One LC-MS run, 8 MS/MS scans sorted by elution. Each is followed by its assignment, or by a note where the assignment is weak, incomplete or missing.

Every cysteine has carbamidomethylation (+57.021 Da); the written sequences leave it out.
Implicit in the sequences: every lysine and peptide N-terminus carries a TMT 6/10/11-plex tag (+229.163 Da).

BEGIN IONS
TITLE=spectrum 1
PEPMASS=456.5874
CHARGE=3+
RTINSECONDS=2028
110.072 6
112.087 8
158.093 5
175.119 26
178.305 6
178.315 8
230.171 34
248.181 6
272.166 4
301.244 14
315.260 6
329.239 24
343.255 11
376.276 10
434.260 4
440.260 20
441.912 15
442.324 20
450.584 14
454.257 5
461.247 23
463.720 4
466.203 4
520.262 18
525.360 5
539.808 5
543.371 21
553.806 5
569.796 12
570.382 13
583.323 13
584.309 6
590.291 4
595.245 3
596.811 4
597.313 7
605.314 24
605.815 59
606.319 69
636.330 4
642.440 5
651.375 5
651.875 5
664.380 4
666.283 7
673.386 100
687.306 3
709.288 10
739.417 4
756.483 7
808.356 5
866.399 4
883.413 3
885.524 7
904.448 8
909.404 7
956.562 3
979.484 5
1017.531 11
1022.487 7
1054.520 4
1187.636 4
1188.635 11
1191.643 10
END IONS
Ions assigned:
ion	m/z
y1+	175.119
y4+	461.247
y8++	463.720
y9++	520.262
b1+	329.239
b2+	442.324
b3+	543.371
b4+	642.440
b5+	756.483
y1-NH3+	158.093
y5-NH3+	595.245
y6-NH3+	709.288
y7-NH3+	808.356
y8-NH3+	909.404
y9-NH3+	1022.487
b3-H2O+	525.360
a1+	301.244
p-H2O+++	450.584
Imm-R-NH3	112.087
tag ion	230.171
Possible identities:
- VITVNEAQSR plus a sodium ion in place of a proton (+21.982 Da), site not determined - 90%

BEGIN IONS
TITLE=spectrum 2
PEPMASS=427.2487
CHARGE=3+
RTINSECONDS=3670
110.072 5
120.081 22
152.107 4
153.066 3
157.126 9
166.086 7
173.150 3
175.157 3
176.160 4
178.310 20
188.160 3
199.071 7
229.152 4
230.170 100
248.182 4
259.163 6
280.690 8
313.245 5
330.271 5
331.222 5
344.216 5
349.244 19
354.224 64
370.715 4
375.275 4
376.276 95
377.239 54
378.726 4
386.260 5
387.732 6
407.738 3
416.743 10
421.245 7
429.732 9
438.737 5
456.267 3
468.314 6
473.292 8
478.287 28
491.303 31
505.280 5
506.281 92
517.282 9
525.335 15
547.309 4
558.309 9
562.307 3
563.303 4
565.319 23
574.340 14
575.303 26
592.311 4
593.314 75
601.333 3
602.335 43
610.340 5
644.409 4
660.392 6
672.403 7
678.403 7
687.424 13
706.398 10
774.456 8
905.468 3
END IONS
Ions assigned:
ion	m/z
y1+	376.276
y2+	491.303
y3+	574.340
y4+	687.424
y4++	344.216
y5+	774.456
y5++	387.732
b1+	377.239
b2+	506.281
b3+	593.314
b4+	706.398
y2-H2O+	473.292
y5-H2O++	378.726
b3-H2O+	575.303
a1+	349.244
a2+	478.287
a3+	565.319
a4+	678.403
p-H2O+++	421.245
int T(-18.01)D	199.071
Imm-F	120.081
tag ion	230.170
Possible identities:
- FESLT(-18.01)DK - 70%
- FESLTD(-18.01)K - 20%

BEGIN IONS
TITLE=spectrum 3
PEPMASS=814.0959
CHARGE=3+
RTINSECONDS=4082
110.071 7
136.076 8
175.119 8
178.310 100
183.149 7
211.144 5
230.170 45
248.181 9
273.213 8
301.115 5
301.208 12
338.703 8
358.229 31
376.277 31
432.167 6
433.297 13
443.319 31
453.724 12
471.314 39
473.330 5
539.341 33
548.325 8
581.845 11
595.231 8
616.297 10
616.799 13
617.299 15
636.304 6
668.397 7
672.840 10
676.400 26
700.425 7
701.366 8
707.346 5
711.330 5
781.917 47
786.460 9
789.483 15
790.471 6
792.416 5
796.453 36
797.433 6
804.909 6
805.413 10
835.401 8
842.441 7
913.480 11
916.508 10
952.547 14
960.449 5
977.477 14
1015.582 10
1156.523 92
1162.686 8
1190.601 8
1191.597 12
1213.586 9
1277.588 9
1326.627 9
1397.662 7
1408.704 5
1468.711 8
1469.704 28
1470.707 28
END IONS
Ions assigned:
ion	m/z
y1+	376.277
y2+	539.341
y3+	676.400
y3++	338.703
y4+	789.483
y5+	952.547
y7+	1162.686
y7++	581.845
b3+	636.304
b4+	707.346
b5+	835.401
b7+	977.477
b10+	1277.588
b6-CH4SO+	842.441
b7-CH4SO+	913.480
b7-NH3+	960.449
b10-CH4SO+	1213.586
b12-H2O+	1469.704
b12-NH3+	1470.707
int N(+0.98)AN	301.115
Imm-H	110.071
Imm-Y	136.076
tag ion	230.170
Possible identities:
- M(+15.99)VCAQAAN(+0.98)ANPLYLHYK via the M+1 peak - 40%
- M(+15.99)VCAQAANAN(+0.98)PLYLHYK via the M+1 peak - 35%
- M(+15.99)VCAQAANANPLYLHYK via the M+2 peak - 15%

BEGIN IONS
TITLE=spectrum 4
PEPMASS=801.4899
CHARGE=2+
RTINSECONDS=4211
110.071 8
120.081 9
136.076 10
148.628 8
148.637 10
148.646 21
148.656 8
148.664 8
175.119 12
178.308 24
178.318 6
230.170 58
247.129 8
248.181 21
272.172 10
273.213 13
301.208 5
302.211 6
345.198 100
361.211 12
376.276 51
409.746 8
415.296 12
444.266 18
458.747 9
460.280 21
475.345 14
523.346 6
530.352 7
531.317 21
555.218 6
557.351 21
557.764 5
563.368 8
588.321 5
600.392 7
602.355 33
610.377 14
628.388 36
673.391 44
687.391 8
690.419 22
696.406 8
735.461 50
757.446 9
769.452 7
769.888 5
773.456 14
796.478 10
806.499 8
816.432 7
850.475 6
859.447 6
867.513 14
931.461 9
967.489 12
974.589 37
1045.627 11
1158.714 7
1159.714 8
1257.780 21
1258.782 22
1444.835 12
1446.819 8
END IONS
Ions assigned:
ion	m/z
y1+	376.276
y2+	475.345
y4+	735.461
y5+	806.499
y7+	974.589
y8+	1045.627
y9+	1158.714
y10+	1257.780
b1+	345.198
b2+	444.266
b3+	557.351
b4+	628.388
b6+	796.478
b7+	867.513
b4-H2O+	610.377
a4+	600.392
Imm-Y	136.076
tag ion	230.170
y9+ M+1	1159.714
y10+ M+1	1258.782
Possible identities:
- N(+0.98)VLAPAAPYVK - 99%

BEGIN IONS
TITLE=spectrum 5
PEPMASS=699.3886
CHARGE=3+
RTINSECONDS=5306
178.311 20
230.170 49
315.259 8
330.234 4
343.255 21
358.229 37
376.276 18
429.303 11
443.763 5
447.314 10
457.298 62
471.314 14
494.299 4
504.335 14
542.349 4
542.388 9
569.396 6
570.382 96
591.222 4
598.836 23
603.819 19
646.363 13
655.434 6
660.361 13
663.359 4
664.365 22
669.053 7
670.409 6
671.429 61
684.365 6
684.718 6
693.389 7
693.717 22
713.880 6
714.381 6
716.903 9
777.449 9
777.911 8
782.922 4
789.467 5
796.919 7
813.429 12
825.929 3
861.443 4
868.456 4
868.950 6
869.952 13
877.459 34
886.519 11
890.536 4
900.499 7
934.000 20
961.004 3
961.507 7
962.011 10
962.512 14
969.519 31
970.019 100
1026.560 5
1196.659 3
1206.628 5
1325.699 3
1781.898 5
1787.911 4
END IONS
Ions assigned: nothing assigned
Possible identities: none found

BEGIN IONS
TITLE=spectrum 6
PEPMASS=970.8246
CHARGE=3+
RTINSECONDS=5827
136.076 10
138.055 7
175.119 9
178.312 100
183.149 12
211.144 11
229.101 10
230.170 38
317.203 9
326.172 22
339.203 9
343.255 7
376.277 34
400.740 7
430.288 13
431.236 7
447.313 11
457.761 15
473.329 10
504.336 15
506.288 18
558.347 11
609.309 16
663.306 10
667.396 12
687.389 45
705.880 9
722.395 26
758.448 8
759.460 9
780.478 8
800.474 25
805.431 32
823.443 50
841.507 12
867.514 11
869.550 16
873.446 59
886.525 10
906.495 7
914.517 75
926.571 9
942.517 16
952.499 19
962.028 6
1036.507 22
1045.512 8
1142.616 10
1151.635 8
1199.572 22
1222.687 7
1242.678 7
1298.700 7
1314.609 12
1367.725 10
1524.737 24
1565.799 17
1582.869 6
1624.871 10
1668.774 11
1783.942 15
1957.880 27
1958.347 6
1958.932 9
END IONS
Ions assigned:
ion	m/z
y1+	175.119
y6+	663.306
y8+	873.446
y9+	1036.507
y10+	1199.572
y11+	1314.609
y13+	1524.737
b1+	343.255
b2+	430.288
b3+	558.347
b4+	687.389
b5+	800.474
b6+	914.517
b8+	1142.616
b10+	1298.700
b11-H2O+	1367.725
a6+	886.525
int PLD	326.172
int PLQ	339.203
Imm-Y	136.076
tag ion	230.170
Possible identities:
- LSQEINPMVGSPLDYYPLQSSGER via the M+1 peak - 99%

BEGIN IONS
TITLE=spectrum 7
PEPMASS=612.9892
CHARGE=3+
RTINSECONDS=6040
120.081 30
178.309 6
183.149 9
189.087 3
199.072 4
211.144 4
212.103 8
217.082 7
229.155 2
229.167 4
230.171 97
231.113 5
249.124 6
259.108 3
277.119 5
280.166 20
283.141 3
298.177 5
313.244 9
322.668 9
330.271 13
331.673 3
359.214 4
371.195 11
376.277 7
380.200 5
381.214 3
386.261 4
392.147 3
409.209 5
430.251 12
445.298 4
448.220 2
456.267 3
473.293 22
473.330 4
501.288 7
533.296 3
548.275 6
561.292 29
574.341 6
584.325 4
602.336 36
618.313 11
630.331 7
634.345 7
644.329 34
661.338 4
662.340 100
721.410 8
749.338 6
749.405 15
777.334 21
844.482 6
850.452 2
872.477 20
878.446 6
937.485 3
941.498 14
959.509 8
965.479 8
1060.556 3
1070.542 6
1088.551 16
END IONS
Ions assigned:
ion	m/z
y1+	376.277
y2+	473.293
y3+	602.336
y4+	749.405
y5+	878.446
y6+	965.479
b1+	359.214
b2+	430.251
b3+	561.292
b4+	662.340
b6+	872.477
b7+	959.509
b8+	1088.551
y2-NH3+	456.267
y3-H2O+	584.325
y7-H2O+	1060.556
b4-H2O+	644.329
b7-H2O+	941.498
b8-H2O+	1070.542
a3+	533.296
a4+	634.345
a6+	844.482
int PL-CO	183.149
int SE-CO	189.087
int SE-H2O	199.072
int PL	211.144
int SE	217.082
int EF-CO	249.124
int EF-H2O	259.108
int EF	277.119
int PLS-H2O	280.166
int PLS	298.177
Imm-F	120.081
tag ion	230.171
Possible identities:
- EAMTPLSEFED(-18.01)K - 90%

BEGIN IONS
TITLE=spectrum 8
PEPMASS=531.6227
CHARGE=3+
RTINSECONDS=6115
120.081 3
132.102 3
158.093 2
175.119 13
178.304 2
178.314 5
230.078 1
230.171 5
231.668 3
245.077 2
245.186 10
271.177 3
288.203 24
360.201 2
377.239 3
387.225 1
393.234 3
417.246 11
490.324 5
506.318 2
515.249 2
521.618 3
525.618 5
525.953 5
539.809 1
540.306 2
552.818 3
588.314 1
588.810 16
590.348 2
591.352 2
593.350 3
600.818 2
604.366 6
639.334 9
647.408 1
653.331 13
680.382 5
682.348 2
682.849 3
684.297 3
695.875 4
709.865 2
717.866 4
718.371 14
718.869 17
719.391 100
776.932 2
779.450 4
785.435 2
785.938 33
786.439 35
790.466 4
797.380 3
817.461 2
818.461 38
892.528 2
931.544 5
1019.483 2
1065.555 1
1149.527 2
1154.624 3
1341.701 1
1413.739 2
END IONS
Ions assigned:
ion	m/z
y1+	175.119
y2+	288.203
y3+	417.246
y10++	600.818
b1+	393.234
b2+	506.318
b3+	593.350
b4+	680.382
b5+	779.450
b6+	892.528
y1-NH3+	158.093
y2-NH3+	271.177
y5-NH3+	684.297
y6-NH3+	797.380
p-H2O+++	525.618
Imm-F	120.081
tag ion	230.171
p-H2O+++ M+1	525.953
Possible identities:
- YLSSVLFDELR + a sodium ion in place of a proton (+21.982 Da) (site open) - 90%

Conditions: organism=Arabidopsis thaliana. Conditions of this sample: strain: Col-4; material: seedlings; genotype: wild type; medium: half-strength Murashige and Skoog, 1% sucrose, agar; fraction: 5. Cleavage enzyme: trypsin. How were the spectra acquired? On Orbitrap Fusion Lumos, using HCD.